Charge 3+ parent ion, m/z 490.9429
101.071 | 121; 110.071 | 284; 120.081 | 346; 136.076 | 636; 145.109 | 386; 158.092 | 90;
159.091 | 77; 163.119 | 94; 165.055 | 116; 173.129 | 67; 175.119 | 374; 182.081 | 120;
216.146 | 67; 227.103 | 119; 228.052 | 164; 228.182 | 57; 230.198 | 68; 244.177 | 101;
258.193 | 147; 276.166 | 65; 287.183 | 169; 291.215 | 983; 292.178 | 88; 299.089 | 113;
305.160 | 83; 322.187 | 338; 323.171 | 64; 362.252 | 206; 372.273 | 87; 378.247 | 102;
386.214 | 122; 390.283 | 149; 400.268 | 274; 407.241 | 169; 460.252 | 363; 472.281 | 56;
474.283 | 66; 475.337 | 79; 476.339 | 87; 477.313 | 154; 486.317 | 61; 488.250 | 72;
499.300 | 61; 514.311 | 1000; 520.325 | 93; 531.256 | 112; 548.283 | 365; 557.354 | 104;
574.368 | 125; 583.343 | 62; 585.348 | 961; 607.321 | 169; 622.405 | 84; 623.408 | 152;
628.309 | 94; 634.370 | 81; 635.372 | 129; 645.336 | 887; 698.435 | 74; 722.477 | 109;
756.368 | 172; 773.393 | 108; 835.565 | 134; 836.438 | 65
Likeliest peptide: (itraq4)-AALNALQPPEFR [99%]
PTMs: an iTRAQ 4-plex tag on the N-terminus | Chemical formula: C64[13C]3H107N18[15N]O18 | Theoretical neutral mass: 1469.8112 Da | Error: -3.0 ppm | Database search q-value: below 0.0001 | Protein match: Vacuolar ATPase assembly integral membrane protein Vma21 (Vma21, Q78T54) | Protein's organism: Mus musculus | Stretches of unproven order: P9-E10
Peak assignments:
  514.311 b4
  585.348 b5
  645.336 y5
  145.109 whole tag
  175.119 y1
  548.283 y4
  120.081 Imm-F
  322.187 y2
  400.268 b3
  756.368 y6-NH3
  287.183 b2
  101.071 Imm-Q
  227.103 int PE
  531.256 y4-NH3
  773.393 y6
  557.354 a5
  628.309 y5-NH3
  158.092 y1-NH3
  372.273 a3
  305.160 y2-NH3
  698.435 b6
  216.146 b1
  323.171 y5++
  486.317 a4

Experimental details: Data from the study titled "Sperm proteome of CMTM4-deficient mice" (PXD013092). The analysed material came from Mus musculus. Conditions of this sample: material: sperm; itraq mix: Cmtm4 knockout and wild type. For digestion, trypsin was used. Mass spectrometer used: Q Exactive.